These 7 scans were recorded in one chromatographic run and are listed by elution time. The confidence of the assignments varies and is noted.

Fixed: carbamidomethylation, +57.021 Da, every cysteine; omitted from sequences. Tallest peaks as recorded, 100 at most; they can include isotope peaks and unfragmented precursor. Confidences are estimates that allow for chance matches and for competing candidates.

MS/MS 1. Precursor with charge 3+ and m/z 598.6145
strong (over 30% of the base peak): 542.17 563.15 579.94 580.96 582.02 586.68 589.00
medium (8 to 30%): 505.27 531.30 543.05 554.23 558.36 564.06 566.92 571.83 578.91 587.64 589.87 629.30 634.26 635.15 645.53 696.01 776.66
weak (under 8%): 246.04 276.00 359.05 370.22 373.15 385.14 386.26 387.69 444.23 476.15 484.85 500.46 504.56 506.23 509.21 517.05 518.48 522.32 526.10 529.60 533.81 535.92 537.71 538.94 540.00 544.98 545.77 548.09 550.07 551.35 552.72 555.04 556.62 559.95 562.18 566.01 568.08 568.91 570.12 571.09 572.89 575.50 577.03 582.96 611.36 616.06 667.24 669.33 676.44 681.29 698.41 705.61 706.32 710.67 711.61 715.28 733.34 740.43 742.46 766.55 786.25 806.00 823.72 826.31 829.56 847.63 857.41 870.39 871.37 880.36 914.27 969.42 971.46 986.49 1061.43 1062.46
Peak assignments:
b5	444.23
y4	505.27
b10 2+	531.30
y9 2+	554.23
b6	558.36
b11-H2O 2+	571.83
b11 2+	580.96
y5	634.26
y5 iso1	635.15
b12 2+	645.53
b13 2+	696.01
y6	733.34
y7	880.36
b10	1061.43
b10 iso1	1062.46
Rank 1: AATAENEVQFVETNDR, probability 90%
Precursor mass error: -0.6 ppm; Cleavages seen: 8 of 15; Residues whose order the peaks leave open: A1-E5, V8-Q9, N14-R16

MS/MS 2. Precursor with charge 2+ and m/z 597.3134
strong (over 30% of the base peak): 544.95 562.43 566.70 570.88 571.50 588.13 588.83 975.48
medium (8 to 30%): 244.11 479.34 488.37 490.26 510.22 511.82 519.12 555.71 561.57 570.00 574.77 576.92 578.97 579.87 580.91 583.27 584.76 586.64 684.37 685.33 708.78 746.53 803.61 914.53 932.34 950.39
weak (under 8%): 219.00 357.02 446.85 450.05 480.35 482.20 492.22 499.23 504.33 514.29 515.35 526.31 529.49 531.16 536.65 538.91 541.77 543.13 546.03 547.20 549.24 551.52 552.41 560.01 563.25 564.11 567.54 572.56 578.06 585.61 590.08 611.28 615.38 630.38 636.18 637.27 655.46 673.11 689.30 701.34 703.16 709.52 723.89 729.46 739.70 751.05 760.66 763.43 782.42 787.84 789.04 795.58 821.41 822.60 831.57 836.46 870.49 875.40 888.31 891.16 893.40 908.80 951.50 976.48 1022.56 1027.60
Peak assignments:
b2	219.00
y2	244.11
y9-H2O 2+	479.34
y9 2+	488.37
b5-H2O	492.22
b5	510.22
y5	583.27
p-H2O 2+	588.13
b6	611.28
y6	684.37
y6 iso1	685.33
b8	821.41
y8-H2O	870.49
b9-H2O	932.34
b9	950.39
b9 iso1	951.50
y9	975.48
y9 iso1	976.48
Rank 1: FASGFTPLEPK, probability 99%
Precursor mass error: -0.5 ppm; Cleavages seen: 5 of 10; Residues whose order the peaks leave open: F1-A2, S3-F5, P7-L8, P10-K11

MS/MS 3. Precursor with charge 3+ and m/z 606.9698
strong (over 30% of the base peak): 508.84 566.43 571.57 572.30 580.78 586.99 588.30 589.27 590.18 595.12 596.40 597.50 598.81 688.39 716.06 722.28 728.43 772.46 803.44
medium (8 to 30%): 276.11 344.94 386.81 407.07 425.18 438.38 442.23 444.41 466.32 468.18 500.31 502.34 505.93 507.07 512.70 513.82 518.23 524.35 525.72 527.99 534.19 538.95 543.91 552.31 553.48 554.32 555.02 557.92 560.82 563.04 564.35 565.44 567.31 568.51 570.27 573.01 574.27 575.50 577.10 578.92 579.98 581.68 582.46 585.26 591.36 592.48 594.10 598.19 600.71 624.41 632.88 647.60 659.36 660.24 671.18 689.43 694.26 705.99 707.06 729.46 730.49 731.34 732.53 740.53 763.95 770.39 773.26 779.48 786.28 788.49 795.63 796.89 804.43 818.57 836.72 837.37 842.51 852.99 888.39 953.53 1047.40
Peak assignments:
y2	276.11
y3	407.07
b8 2+	444.41
b9 2+	508.84
y9 2+	524.35
b10 2+	566.43
y10 2+	580.78
b6	659.36
y6	688.39
y6 iso1	689.43
b13 2+	707.06
b7 or b14 2+	772.46
y7	803.44
y7 iso1	804.43
y9	1047.40
Rank 1: KQLSAMLDEDPALMEK, probability 99%
Precursor mass error: -1.5 ppm; Cleavages seen: 7 of 15; Residues whose order the peaks leave open: K1-M6, P11-L13, E15-K16

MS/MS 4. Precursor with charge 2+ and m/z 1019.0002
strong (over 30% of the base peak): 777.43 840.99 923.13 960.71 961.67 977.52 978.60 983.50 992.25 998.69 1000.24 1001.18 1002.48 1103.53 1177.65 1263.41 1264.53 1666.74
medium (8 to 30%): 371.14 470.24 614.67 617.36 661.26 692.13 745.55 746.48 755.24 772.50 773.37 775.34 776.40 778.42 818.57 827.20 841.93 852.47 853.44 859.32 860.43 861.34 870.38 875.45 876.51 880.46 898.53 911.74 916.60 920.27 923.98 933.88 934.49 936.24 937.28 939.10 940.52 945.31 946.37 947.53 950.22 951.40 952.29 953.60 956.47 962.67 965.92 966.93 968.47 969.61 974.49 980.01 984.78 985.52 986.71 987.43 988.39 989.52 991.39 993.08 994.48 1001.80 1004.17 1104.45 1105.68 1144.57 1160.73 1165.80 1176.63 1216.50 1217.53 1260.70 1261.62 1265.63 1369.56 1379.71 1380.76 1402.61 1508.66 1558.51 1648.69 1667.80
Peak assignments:
y3	371.14
y4	470.24
y5	617.36
y8	860.43
y8 iso1	861.34
b8	934.49
y17 2+	968.47
y10	1103.53
y10 iso1	1104.45
b10	1177.65
y11	1216.50
y11 iso1	1217.53
y12	1379.71
b13-H2O	1402.61
y13	1508.66
b15-H2O	1648.69
b15	1666.74
b15 iso1	1667.80
Rank 1: TQVTVEYLNEDGAM[Oxidation]VPVR, probability 99%
Precursor mass error: -1.3 ppm; Cleavages seen: 9 of 17; Residues whose order the peaks leave open: Q2-V5, N9-E10, D11-A13, P16-R18

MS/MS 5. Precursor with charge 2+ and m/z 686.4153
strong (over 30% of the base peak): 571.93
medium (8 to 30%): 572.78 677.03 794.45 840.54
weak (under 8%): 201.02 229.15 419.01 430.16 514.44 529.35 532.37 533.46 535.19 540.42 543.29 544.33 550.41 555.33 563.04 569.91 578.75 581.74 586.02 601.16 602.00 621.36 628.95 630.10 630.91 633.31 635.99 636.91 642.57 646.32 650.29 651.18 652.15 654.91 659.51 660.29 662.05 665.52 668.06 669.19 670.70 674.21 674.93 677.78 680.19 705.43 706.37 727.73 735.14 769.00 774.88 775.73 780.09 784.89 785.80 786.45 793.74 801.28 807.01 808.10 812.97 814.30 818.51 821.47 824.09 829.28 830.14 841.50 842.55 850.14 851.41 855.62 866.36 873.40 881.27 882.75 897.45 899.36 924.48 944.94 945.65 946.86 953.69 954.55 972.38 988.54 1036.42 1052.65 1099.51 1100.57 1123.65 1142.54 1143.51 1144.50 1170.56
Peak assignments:
y4	430.16
b5	532.37
b5 iso1	533.46
p-H2O 2+	677.03
y8	840.54
y8 iso1	841.50
y9	953.69
y9 iso1	954.55
Rank 1: FTAVLPTVLSPVK, probability 80%; or something else, probability 20%

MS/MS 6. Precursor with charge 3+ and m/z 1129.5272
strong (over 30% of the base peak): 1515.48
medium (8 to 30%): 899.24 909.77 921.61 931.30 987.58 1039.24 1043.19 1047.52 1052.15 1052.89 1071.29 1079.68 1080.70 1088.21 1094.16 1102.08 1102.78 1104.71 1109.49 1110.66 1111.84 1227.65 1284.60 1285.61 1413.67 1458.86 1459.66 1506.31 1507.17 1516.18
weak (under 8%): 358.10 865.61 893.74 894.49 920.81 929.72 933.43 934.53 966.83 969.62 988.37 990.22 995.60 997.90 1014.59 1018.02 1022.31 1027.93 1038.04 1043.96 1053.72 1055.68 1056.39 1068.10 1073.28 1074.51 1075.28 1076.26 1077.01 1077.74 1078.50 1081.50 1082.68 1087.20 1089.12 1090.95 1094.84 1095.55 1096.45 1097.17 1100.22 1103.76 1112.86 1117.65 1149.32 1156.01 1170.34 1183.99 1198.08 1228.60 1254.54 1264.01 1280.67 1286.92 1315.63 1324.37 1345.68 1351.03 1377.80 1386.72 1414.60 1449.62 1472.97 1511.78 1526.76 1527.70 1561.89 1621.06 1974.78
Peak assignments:
b16 2+	931.30
b7	933.43
b7 iso1	934.53
b17 2+	987.58
b18-H2O 2+	1043.19
b18 2+	1052.15
b19 2+	1080.70
y11	1227.65
y11 iso1	1228.60
y12	1284.60
y12 iso1	1285.61
y13	1413.67
y13 iso1	1414.60
b26 2+	1458.86
b27-H2O 2+	1506.31
b27 2+	1515.48
y14	1526.76
y14 iso1	1527.70
Rank 1: ILFHDCFPQGCDASVLIEGPGTEQDEIPNK, probability 90%
Precursor mass error: +0.1 ppm; Cleavages seen: 7 of 29; Residues whose order the peaks leave open: I1-F7, P8-L16, P20-E26, P28-K30

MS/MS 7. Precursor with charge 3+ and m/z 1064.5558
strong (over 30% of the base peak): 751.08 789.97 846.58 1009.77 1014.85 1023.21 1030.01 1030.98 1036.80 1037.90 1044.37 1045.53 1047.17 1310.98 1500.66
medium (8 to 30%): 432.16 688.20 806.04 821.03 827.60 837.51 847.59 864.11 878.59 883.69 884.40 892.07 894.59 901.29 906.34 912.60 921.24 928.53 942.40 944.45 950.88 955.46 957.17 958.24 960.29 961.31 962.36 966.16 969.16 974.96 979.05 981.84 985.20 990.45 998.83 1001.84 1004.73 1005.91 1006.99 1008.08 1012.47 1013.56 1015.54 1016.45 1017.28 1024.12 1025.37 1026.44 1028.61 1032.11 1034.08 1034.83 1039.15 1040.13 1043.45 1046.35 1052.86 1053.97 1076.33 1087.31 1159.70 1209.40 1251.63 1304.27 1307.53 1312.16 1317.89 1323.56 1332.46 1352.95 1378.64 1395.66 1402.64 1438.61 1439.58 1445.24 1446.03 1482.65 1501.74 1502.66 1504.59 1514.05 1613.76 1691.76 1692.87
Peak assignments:
y16 2+	751.08
b15 2+	789.97
b16 2+	846.58
y20 2+	957.17
b20 2+	1009.77
y27 2+	1307.53
b26 2+	1317.89
y14	1332.46
b28 2+	1402.64
b29 2+	1438.61
y16	1500.66
y16 iso1	1501.74
y17	1613.76
Rank 1: RLPVINPTTEASIGEIPAGTSEDVDAAVAAAR, probability 90%
Precursor mass error: -0.4 ppm; Cleavages seen: 9 of 31; Residues whose order the peaks leave open: R1-I5, N6-S12, I13-E15, P17-A18, G19-T20, S21-A26, A27-V28, A30-R32

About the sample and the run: Enzymatic digestion was performed using trypsin. Fragmentation was carried out by CID. MS2 resolution: low (0.5 m/z tolerance).